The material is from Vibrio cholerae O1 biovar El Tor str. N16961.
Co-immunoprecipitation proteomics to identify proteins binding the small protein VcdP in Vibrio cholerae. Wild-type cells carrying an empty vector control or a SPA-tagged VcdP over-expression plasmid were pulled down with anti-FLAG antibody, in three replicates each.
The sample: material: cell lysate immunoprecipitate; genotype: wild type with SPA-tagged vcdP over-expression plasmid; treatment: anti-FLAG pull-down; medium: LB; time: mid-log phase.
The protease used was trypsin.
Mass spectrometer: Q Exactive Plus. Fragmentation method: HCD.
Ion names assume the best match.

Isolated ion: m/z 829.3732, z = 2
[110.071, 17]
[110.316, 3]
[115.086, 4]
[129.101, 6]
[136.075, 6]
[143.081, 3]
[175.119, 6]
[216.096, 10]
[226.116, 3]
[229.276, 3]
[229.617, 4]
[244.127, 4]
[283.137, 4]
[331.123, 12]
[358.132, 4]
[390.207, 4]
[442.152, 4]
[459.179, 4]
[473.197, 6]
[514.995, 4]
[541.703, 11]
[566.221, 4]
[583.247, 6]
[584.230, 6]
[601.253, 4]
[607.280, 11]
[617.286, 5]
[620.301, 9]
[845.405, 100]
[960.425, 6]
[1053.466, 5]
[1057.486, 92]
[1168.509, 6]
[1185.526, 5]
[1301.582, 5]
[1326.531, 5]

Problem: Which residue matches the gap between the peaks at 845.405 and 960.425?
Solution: The spacing of 115.020 matches aspartate (D), whose residue mass is 115.027.

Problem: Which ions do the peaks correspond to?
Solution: y_1+ = 175.119, y_3+ = 390.207, y_5+ = 620.301, y_7+ = 845.405, y_8+ = 960.425, y_9+ = 1057.486, y_10+ = 1185.526, b_2+ = 143.081, b_3+ = 244.127, b_5+ = 473.197, b_6+ = 601.253, y_10-NH3+ = 1168.509, b_3-H2O+ = 226.116, b_6-H2O+ = 583.247, b_6-NH3+ = 584.230, a_2+ = 115.086, int(TN) = 216.096, int(TND) = 331.123, int(NDQ) = 358.132, int(TNDQ) = 459.179

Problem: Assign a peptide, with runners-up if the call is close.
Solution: AATNDQPDPQTETNR (0.99)

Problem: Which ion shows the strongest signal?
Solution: The ion y_7+ gives the peak at m/z 845.405; it corresponds to the last 7 residues (PQTETNR), charge 1+.

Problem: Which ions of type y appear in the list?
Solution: y1, y3, y5, y7, y8, y9 and y10.

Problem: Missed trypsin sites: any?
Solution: The peptide contains none.